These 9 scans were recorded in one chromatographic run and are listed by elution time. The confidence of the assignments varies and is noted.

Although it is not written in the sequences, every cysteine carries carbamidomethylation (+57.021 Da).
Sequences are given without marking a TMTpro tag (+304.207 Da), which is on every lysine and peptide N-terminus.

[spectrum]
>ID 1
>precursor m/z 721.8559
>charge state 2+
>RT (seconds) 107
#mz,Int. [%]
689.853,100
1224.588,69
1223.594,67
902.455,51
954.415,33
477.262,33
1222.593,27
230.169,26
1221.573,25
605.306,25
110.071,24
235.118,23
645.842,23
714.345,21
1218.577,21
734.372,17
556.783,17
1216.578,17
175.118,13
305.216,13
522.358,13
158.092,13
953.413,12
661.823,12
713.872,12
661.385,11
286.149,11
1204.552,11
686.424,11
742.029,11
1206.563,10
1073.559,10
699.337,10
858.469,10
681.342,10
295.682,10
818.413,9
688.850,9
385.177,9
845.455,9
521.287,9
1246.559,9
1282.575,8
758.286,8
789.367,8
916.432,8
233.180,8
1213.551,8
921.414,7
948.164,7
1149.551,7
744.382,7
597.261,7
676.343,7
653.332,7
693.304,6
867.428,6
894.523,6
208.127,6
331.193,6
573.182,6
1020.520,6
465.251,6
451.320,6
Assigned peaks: 175.118 y_1 +R, 477.262 b_2 +GD, 661.385 b_4 +IA, 158.092 y_1-NH3, 789.367 y_7-CH4SO, 902.455 y_8-CH4SO, 858.469 b_6-H2O, 1073.559 b_8-CH4SO, 689.853 precursor-CH4SO++, 305.216 whole tag
Suggested sequence: GDIASQNM(ox)MR, 0.50; alternatively GDIASQNMM(ox)R, 0.40
Protein's organism: Homo sapiens
Observed mass: 1441.697 Da

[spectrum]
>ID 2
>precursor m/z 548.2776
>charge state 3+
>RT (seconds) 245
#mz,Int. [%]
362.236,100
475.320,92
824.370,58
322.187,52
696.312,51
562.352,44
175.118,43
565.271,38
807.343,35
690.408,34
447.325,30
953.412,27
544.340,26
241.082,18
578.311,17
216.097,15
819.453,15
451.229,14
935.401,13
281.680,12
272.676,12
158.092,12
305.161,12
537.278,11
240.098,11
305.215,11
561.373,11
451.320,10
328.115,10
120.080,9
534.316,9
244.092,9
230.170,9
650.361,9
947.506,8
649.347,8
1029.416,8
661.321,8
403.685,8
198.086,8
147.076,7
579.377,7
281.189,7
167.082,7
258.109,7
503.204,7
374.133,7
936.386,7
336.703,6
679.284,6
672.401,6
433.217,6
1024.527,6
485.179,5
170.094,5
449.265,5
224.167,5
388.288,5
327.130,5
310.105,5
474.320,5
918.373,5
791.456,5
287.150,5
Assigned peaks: 175.118 y_1 +R, 322.187 y_2 +F, 451.229 y_3 +E, 565.271 y_4 +N, 696.312 y_5 +M, 824.370 y_6 +Q, 953.412 y_7 +E, 362.236 b_1 +G, 475.320 b_2 +I, 562.352 b_3 +S, 690.408 b_4 +Q, 819.453 b_5 +E, 947.506 b_6 +Q, 158.092 y_1-NH3, 305.161 y_2-NH3, 433.217 y_3-H2O, 679.284 y_5-NH3, 807.343 y_6-NH3, 403.685 y_6-H2O++, 935.401 y_7-H2O, 936.386 y_7-NH3, 544.340 b_3-H2O, 672.401 b_4-H2O, 447.325 a_2, 791.456 a_5, 198.086 internal-SQ-H2O, 216.097 internal-SQ, 240.098 internal-QE-H2O, 244.092 internal-NE, 258.109 internal-QE, 120.080 imm. F, 305.215 whole tag
Suggested sequence: GISQEQMNEFR, 0.99
Mass error: +0.3 ppm
Bonds covered: 10 of 10
Protein's organism: Homo sapiens
Observed mass: 1641.811 Da

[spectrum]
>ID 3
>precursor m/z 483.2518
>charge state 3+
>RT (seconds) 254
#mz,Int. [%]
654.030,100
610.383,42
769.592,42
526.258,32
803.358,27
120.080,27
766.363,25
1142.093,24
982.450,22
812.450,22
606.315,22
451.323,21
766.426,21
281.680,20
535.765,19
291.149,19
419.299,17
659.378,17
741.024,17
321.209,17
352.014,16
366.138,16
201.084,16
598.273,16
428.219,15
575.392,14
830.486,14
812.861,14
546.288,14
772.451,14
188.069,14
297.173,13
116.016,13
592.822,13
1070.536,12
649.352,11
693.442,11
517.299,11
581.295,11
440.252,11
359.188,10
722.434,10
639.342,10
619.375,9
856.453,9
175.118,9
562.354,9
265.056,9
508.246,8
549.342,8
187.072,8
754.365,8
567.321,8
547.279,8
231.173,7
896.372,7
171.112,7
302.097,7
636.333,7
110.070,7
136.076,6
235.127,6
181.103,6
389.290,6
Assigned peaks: 175.118 y_1 +R, 526.258 y_4 +YST, 639.342 y_5 +I, 754.365 y_6 +D, 581.295 b_2 +EM(ox), 508.246 y_4-H2O, 136.076 imm. Y
Suggested sequence: EM(ox)IDIYSTR, 0.90
Mass error: -0.9 ppm
Bonds covered: 5 of 8
Protein's organism: Homo sapiens
Observed mass: 1446.734 Da

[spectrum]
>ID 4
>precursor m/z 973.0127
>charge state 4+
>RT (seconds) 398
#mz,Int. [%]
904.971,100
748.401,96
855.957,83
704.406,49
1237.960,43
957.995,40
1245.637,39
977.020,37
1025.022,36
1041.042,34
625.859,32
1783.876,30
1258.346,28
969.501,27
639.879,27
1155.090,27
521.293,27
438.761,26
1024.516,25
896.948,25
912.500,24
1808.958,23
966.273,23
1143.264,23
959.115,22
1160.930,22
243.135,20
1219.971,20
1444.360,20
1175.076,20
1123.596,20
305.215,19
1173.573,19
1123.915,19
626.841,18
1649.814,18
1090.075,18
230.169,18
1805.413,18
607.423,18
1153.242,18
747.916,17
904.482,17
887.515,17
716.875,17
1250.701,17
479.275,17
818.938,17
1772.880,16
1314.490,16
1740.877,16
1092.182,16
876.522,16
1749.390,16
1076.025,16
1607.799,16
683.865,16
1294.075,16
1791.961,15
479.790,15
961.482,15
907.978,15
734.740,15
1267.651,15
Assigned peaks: 607.423 y_2 +RK, 876.522 y_5 +GPD, 438.761 y_5++, 1250.701 y_9, 625.859 y_9++, 1808.958 y_14, 904.971 y_14++, 1090.075 y_17++ +LEQ, 1123.596 y_25+++, 1749.390 y_26++ +E, 521.293 b_2 +SE, 639.879 b_6++, 704.406 b_7++ +E, 747.916 b_8++ +S, 855.957 b_10++ +SE, 912.500 b_11++ +L, 977.020 b_12++ +E, 1041.042 b_13++ +Q, 479.790 y_6-NH3++, 1024.516 y_16-H2O++, 1025.022 y_16-NH3++, 1740.877 y_26-NH3++, 243.135 internal-EL, 887.515 internal-PVKEE, 305.215 whole tag
Suggested sequence: SEPVKEESSELEQPFAQDTSSVGPDRK, 0.90
Mass error: +0.2 ppm
Bonds covered: 12 of 26
Observed mass: 3888.022 Da

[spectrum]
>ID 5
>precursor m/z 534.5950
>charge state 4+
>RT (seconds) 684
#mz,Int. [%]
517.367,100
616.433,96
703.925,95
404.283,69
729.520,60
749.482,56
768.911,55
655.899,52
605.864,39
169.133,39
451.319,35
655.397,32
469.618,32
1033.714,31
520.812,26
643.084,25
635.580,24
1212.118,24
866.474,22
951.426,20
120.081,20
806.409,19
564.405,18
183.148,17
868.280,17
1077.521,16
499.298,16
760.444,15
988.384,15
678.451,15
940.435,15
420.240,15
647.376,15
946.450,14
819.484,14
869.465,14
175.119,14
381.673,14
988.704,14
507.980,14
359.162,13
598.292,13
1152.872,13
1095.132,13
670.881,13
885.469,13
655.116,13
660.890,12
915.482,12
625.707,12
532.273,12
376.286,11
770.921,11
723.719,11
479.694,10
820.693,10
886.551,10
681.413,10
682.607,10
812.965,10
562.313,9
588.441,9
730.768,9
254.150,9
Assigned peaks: 451.319 y_1 +K, 564.405 y_2 +L, 678.451 y_3 +N, 749.482 y_4 +A, 886.551 y_5 +H, 520.812 y_7++ +GP, 605.864 y_9++ +GI, 655.397 y_10++ +V, 703.925 y_11++ +P, 469.618 y_11+++, 404.283 b_1 +V, 517.367 b_2 +I, 616.433 b_3 +V, 729.520 b_4 +I, 376.286 a_1, 588.441 a_3, 254.150 internal-PVG, 655.899 y_10++ iso1
Suggested sequence: VIVIPVGIGPHANLK, 0.99
Mass error: +1.0 ppm
Bonds covered: 12 of 14
Protein's organism: Homo sapiens
Observed mass: 2134.351 Da

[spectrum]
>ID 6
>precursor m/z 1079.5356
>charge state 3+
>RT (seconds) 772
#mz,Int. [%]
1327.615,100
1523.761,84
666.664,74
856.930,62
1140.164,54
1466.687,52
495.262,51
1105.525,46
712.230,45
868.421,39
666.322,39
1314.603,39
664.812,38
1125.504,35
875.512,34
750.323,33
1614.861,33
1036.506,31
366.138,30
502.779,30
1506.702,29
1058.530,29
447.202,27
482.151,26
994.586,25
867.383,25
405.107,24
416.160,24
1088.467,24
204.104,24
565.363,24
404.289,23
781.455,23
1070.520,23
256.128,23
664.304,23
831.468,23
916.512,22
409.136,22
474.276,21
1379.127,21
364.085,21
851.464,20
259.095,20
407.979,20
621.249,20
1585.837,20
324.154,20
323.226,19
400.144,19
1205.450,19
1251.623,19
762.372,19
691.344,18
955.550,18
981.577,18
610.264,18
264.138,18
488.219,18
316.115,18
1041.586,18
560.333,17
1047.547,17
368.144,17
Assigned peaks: 1327.615 y_12, 664.304 y_12++, 1523.761 y_14 +PV, 762.372 y_14++, 875.512 b_5, 1506.702 y_14-NH3
Suggested sequence: LLSQEEGEYFNVPVPPEGSEANEELR, 0.60; alternatively another sequence or form, 0.40
Observed mass: 3235.585 Da

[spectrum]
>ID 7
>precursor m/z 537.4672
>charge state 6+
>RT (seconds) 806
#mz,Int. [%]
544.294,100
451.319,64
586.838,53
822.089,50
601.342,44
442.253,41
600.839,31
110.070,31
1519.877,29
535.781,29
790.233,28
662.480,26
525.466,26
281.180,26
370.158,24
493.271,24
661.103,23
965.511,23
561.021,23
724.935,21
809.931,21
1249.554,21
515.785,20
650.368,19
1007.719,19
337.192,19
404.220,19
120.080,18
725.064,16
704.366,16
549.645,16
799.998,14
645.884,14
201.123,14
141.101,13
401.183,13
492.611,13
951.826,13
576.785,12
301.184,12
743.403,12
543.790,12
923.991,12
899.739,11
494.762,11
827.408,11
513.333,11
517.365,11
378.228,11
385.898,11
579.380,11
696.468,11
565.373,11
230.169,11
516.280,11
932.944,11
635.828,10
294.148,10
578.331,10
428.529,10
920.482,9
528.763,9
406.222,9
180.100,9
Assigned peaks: 451.319 y_1 +K, 579.380 y_2 +Q, 517.365 b_2 +VI, 442.253 b_5++ +HDN, 515.785 b_6++ +F, 544.294 b_7++ +G, 600.839 b_8++ +I, 650.368 b_9++ +V, 743.403 b_11++ +EG, 923.991 b_14++ +LM(ox)T, 535.781 b_7-NH3++, 965.511 b_15-H2O++, 110.070 imm. H, 120.080 imm. F, 601.342 b_8++ iso1
Suggested sequence: VIHDNFGIVEGLM(ox)TTVHAITATQK, 0.90
Mass error: -0.7 ppm
Bonds covered: 10 of 23
Protein's organism: Homo sapiens
Observed mass: 3218.760 Da

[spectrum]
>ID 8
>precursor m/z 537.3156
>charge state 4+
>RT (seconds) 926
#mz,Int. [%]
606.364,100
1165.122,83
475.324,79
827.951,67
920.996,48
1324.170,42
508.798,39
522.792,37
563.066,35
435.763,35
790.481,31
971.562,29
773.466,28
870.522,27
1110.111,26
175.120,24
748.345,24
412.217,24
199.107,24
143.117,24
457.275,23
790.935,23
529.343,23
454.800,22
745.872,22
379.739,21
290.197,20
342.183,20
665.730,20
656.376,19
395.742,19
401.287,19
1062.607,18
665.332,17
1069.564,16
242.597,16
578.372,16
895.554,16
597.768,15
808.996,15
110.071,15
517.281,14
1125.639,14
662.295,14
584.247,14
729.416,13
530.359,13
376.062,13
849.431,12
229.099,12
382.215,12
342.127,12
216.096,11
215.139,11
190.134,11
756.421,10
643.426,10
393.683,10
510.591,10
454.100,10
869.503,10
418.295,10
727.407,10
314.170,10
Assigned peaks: 175.120 y_1 +R, 401.287 y_3 +LI, 529.343 y_4 +Q, 773.466 y_6 +ML, 870.522 y_7 +P, 435.763 y_7++, 971.562 y_8 +T, 418.295 b_1 +L, 475.324 b_2 +G, 606.364 b_3 +M, 790.481 b_5 +IA, 1062.607 b_9, 827.951 y_16-NH3++, 578.372 a_3, 216.096 internal-GGT, 342.183 internal-PML
Suggested sequence: LGMIAGGTGITPMLQLIR, 0.99
Mass error: -0.3 ppm
Bonds covered: 11 of 17
Observed mass: 2145.233 Da

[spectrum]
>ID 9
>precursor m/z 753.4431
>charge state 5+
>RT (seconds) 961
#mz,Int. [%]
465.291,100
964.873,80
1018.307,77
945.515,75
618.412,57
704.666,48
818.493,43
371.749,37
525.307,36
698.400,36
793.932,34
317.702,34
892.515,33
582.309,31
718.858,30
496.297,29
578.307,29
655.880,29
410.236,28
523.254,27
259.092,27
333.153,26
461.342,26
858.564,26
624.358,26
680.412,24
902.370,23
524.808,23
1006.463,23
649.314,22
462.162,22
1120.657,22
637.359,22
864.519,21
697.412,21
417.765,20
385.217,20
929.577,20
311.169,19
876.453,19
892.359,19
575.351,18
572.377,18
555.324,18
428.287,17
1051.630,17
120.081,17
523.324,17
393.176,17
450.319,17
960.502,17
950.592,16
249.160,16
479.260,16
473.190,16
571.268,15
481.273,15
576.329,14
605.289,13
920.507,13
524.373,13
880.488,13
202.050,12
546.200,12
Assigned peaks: 929.577 y_7, 465.291 y_7++, 575.351 b_3 +AAQ, 892.515 b_6 +FGL, 1051.630 y_22-NH3++, 120.081 imm. F
Suggested sequence: AAQFGLVGAAGLGGLGVGGLGVPGVGGLGGIPPAAAAK, 0.60; alternatively another sequence or form, 0.40
Observed mass: 3762.179 Da

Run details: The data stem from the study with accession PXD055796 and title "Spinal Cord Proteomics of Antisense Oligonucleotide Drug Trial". The sample was obtained from Homo sapiens. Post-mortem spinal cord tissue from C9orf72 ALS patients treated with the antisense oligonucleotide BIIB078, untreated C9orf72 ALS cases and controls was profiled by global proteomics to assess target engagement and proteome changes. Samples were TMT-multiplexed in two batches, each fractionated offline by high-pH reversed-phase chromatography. Sample conditions: run type: fraction series; material: spinal cord tissue; extract: high-pH reversed-phase peptide fraction; fraction: 54. The sample was digested using trypsin. Spectra were acquired by HCD fragmentation; the instrument was Orbitrap Astral.